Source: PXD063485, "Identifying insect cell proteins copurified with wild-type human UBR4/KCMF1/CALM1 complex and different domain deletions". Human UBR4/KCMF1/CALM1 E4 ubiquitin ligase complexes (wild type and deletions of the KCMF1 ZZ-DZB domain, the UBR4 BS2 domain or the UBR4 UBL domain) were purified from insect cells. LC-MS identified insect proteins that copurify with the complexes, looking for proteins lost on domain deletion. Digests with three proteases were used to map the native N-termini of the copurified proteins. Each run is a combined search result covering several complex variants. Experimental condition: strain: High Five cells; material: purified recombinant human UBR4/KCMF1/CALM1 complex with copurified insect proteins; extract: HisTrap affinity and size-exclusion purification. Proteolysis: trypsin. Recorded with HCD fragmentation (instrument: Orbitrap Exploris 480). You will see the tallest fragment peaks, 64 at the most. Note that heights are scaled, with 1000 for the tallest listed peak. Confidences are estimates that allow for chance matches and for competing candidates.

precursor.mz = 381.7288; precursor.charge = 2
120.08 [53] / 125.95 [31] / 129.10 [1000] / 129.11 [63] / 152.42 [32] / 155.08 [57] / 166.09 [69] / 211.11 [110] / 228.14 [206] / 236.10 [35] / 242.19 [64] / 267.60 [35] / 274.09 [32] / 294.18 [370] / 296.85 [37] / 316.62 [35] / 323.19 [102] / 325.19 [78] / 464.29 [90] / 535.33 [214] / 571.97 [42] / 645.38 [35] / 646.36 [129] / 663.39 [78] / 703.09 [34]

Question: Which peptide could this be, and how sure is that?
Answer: VQAGIKF
Chance of being right: 0.99

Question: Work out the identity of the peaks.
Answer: y2 294.18, y5 535.33, b2 228.14, y6-NH3 646.36, b2-NH3 211.11, y4 464.29, y6 663.39, y1 166.09, int(IK) 242.19, F immonium 120.08

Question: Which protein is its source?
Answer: L-lactate dehydrogenase (LOC113506948, A0A5H1ZR53), residues 358 to 364.